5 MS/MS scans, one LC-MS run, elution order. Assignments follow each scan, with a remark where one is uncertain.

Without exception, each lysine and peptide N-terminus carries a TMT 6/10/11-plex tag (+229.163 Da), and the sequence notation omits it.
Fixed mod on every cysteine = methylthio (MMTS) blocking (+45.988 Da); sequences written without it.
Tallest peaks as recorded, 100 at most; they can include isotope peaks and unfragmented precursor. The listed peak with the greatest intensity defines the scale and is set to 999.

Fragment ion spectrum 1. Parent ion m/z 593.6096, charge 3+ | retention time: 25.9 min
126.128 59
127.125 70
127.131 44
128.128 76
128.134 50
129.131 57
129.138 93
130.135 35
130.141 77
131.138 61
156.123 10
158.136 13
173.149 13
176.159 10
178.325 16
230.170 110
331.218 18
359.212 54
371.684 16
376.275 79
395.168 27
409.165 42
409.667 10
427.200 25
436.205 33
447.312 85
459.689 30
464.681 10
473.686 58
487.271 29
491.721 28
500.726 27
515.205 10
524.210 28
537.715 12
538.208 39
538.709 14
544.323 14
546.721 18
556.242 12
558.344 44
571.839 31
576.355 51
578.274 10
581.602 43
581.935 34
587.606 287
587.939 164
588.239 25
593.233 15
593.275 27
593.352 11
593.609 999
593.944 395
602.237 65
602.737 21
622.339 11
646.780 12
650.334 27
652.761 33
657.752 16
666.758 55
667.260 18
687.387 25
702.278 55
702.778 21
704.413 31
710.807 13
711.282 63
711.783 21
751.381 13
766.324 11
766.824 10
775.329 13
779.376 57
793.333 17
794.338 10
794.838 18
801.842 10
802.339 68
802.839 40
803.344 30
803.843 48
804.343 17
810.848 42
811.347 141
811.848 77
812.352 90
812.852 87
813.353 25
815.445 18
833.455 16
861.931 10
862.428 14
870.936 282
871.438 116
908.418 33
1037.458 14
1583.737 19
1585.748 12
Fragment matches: no assignments
Proposed peptide: no confident match

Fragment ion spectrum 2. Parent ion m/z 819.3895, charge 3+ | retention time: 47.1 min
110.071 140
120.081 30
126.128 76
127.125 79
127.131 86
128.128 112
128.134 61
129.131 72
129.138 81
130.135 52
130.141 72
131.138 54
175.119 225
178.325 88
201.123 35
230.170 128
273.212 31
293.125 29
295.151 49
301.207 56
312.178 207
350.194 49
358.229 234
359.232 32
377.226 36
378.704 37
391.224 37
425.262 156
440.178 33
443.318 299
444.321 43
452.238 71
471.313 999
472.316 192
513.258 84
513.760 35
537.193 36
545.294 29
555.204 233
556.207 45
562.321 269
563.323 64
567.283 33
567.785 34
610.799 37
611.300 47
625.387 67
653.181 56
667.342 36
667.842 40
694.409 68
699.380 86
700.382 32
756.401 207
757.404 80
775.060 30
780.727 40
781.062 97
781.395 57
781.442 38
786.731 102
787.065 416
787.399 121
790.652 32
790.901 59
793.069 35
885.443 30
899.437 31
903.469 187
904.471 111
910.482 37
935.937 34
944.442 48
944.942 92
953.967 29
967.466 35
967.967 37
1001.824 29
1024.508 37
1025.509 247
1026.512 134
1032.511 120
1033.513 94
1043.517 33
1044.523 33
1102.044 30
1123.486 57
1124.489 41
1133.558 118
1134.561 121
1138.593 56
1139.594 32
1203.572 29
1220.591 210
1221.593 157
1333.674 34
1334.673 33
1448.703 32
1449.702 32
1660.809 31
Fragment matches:
175.119,y1
312.178,y2
425.262,y3
562.321,y4
699.380,y5
350.194,y5(2+)
756.401,y6
378.704,y6(2+)
903.469,y7
452.238,y7(2+)
1032.511,y8
1133.558,y9
567.283,y9(2+)
1220.591,y10
610.799,y10(2+)
1333.674,y11
667.342,y11(2+)
1448.703,y12
301.207,b1
358.229,b2
471.313,b3
625.387,b5
1123.486,b9
295.151,y2-NH3
545.294,y4-NH3
1203.572,y10-NH3
944.442,y17-H3PO4(2+)
694.409,b6-H3PO4
781.442,b7-H3PO4
910.482,b8-H3PO4
1025.509,b9-H3PO4
1138.593,b10-H3PO4
967.466,b17-H3PO4(2+)
273.212,a1
443.318,a3
786.731,prec-H3PO4(3+)
201.123,int LS
653.181,int PGS(+79.97)SED
110.071,immonium H
120.081,immonium F
230.170,intact tag
126.128,reporter
127.125,reporter
127.131,reporter
128.128,reporter
128.134,reporter
129.131,reporter
129.138,reporter
130.135,reporter
130.141,reporter
131.138,reporter
359.232,b2 isotope
444.321,a3 isotope
472.316,b3 isotope
563.323,y4 isotope
567.785,y9(2+) isotope
611.300,y10(2+) isotope
667.842,y11(2+) isotope
700.382,y5 isotope
757.404,y6 isotope
904.471,y7 isotope
944.942,y17-H3PO4(2+) isotope
967.967,b17-H3PO4(2+) isotope
1026.512,b9-H3PO4 isotope
1033.513,y8 isotope
1124.489,b9 isotope
1134.561,y9 isotope
1139.594,b10-H3PO4 isotope
1221.593,y10 isotope
1334.673,y11 isotope
1449.702,y12 isotope
Proposed peptide: AGIPGS(+79.97)SEDLSTEFGHHIHR
P(correct): 0.75
Other contenders: AGIPGSS(+79.97)EDLSTEFGHHIHR [0.25]
The fragments leave the site open.

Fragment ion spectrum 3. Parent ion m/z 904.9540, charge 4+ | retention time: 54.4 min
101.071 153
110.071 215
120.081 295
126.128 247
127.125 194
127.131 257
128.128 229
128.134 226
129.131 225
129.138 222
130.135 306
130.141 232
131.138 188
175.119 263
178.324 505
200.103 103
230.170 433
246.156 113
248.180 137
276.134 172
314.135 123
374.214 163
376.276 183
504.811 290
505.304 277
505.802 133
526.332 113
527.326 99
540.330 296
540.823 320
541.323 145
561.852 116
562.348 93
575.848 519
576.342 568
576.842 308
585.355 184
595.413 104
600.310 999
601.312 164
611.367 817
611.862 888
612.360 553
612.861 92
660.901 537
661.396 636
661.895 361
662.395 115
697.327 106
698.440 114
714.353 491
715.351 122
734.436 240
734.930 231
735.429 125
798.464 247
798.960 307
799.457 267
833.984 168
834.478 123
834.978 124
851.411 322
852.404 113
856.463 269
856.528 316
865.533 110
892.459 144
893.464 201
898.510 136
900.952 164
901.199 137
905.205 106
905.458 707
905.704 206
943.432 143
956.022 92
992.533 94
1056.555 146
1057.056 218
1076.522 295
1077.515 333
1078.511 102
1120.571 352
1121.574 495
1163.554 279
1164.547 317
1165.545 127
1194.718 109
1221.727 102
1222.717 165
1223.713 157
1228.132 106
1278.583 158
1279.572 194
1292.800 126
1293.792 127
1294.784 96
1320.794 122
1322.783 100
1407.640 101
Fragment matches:
175.119,y1
246.156,y2
374.214,y3
600.310,y5
714.353,y6
851.411,y7
1076.522,y9
1163.554,y10
1278.583,y11
504.811,b7(2+)
540.330,b8(2+)
575.848,b9(2+)
1221.727,b10
611.367,b10(2+)
1320.794,b11
660.901,b11(2+)
734.436,b12(2+)
798.464,b13(2+)
833.984,b14(2+)
898.510,b15(2+)
1056.555,b18(2+)
697.327,y6-NH3
595.413,b3-NH3
1292.800,a11
200.103,int QA
276.134,int FQ
101.071,immonium Q
110.071,immonium H
120.081,immonium F
230.170,intact tag
126.128,reporter
127.125,reporter
127.131,reporter
128.128,reporter
128.134,reporter
129.131,reporter
129.138,reporter
130.135,reporter
130.141,reporter
131.138,reporter
601.312,y5 isotope
715.351,y6 isotope
798.960,b13(2+) isotope
799.457,b13(2+) 2nd isotope
1057.056,b18(2+) isotope
1164.547,y10 isotope
1165.545,y10 2nd isotope
Proposed peptide: RLLGPQNAAAVFQAQ(+0.98)NSDVQDSPQHNPEQAR
P(correct): 0.80
Other contenders: RLLGPQNAAAVFQAQN(+0.98)SDVQDSPQHNPEQAR [0.10]
The fragments leave the site open.

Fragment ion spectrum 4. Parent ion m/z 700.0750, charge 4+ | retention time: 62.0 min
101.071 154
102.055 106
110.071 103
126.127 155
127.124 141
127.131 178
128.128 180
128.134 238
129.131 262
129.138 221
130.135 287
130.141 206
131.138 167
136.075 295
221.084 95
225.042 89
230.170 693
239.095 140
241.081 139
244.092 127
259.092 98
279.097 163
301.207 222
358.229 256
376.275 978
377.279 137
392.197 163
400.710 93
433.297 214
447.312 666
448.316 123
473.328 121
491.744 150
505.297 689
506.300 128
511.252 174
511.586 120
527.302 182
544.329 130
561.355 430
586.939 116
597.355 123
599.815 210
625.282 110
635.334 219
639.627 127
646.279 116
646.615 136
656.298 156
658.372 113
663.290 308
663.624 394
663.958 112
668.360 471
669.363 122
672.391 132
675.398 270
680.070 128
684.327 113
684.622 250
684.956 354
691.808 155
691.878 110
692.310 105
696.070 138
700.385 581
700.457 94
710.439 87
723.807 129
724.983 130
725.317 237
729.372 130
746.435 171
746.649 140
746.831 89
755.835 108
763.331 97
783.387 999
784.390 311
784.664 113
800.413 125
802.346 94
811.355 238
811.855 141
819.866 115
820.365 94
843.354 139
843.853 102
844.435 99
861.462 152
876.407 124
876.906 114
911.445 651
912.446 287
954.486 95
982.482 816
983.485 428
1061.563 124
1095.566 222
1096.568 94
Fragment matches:
376.275,y1
447.312,y2
561.355,y3
675.398,y4
746.435,y5
861.462,y6
723.807,y11(2+)
358.229,b1
505.297,b2
668.360,b3
783.387,b4
911.445,b5
982.482,b6
1095.566,b7
544.329,y3-NH3
658.372,y4-NH3
844.435,y6-NH3
691.808,y11-CH4SO(2+)
843.354,y13-NH3(2+)
954.486,a6
244.092,int DQ
279.097,int YD
101.071,immonium Q
136.075,immonium Y
230.170,intact tag
126.127,reporter
127.124,reporter
127.131,reporter
128.128,reporter
128.134,reporter
129.131,reporter
129.138,reporter
130.135,reporter
130.141,reporter
131.138,reporter
377.279,y1 isotope
448.316,y2 isotope
506.300,b2 isotope
669.363,b3 isotope
692.310,y11-CH4SO(2+) isotope
784.390,b4 isotope
843.853,y13-NH3(2+) isotope
912.446,b5 isotope
983.485,b6 isotope
1096.568,b7 isotope
Proposed peptide: QFYDQALQQAVM(+15.99)DDDANNAK with a calcium ion in place of two protons (+37.947 Da); the site is not settled
P(correct): 0.90

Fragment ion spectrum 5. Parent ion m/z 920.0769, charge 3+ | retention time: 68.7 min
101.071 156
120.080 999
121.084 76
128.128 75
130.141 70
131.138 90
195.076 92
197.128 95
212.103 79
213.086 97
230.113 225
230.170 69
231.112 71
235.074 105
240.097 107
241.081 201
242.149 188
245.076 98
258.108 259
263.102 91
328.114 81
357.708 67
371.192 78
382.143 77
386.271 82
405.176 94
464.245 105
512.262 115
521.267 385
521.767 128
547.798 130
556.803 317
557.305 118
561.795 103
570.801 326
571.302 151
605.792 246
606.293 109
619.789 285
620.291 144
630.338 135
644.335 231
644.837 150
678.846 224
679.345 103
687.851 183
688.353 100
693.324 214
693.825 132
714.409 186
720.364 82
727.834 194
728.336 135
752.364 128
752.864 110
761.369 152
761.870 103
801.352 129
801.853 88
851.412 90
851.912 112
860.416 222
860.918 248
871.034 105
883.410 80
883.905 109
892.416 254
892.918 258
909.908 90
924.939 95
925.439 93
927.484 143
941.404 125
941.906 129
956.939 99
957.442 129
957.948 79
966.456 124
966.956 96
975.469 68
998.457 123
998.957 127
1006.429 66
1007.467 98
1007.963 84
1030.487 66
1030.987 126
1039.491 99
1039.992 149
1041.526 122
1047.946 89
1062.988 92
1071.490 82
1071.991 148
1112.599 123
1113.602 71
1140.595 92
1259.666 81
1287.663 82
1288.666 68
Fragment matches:
386.271,b1
714.409,b5
357.708,b5(2+)
619.789,b10(2+)
693.324,b11(2+)
405.176,y3-H2O
927.484,b8-H3PO4
464.245,b8-H3PO4(2+)
1041.526,b9-H3PO4
521.267,b9-H3PO4(2+)
1140.595,b10-H3PO4
570.801,b10-H3PO4(2+)
1287.663,b11-H3PO4
644.335,b11-H3PO4(2+)
687.851,b12-H3PO4(2+)
727.834,b12-H2O(2+)
240.097,int GAE-H2O
258.108,int GAE
371.192,int IQE
101.071,immonium Q
120.080,immonium F
230.170,intact tag
128.128,reporter
130.141,reporter
131.138,reporter
121.084,immonium F isotope
521.767,b9-H3PO4(2+) isotope
571.302,b10-H3PO4(2+) isotope
620.291,b10(2+) isotope
644.837,b11-H3PO4(2+) isotope
688.353,b12-H3PO4(2+) isotope
693.825,b11(2+) isotope
728.336,b12-H2O(2+) isotope
1288.666,b11-H3PO4 isotope
Proposed peptide: RAGAEGSS(+79.97)NVFSMFDQTQIQEF
P(correct): 0.55
Other contenders: RAGAEGS(+79.97)SNVFSMFDQTQIQEF [0.45]
The fragments leave the site open.

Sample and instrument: The biological material was derived from Mus musculus. The sample was digested using trypsin. MS used: Orbitrap Fusion Lumos.